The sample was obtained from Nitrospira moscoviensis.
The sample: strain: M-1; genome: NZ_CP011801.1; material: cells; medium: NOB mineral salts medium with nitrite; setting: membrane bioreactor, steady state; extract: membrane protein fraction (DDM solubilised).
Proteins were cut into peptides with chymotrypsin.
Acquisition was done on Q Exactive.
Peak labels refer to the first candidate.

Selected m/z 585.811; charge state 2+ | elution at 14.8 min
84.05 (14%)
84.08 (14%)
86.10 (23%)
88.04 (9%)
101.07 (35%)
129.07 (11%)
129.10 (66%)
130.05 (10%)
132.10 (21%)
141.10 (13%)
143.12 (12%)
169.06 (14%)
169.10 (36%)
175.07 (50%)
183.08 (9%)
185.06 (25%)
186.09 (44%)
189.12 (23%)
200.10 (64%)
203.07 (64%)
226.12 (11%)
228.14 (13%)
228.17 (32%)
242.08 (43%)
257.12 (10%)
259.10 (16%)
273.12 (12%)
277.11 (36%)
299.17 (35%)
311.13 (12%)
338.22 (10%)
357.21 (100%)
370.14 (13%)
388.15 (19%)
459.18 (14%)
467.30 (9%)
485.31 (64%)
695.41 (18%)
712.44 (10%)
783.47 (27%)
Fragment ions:
132.10  y(1)
189.12  y(2)
357.21  y(4)
485.31  y(5)
712.44  y(7)
783.47  y(8)
203.07  b(2)
388.15  b(4)
459.18  b(5)
695.41  y(7)-NH3
185.06  b(2)-H2O
242.08  b(3)-H2O
370.14  b(4)-H2O
88.04  a(1)
175.07  a(2)
129.07  int(AG)
141.10  int(PA-CO)
169.10  int(PA)
186.09  int(GQ)
200.10  int(QA)
226.12  int(PAG)
228.14  int(QV)
228.17  int(VK)
257.12  int(GQA)
273.12  int(SGQ)
299.17  int(AQV)
84.05  immonium Q-NH3
84.08  immonium K-NH3
86.10  immonium L/I
101.07  immonium Q
Candidate: DSGQAQVKPAGL
Posterior probability: 99%
Calculated monoisotopic mass: 1169.6041 Da
Bonds covered: 7 of 11
Neutral mass: 1169.607 Da
Order not fixed by the main ion series: D1-S2, G3-Q4, Q6-V7, P9-A10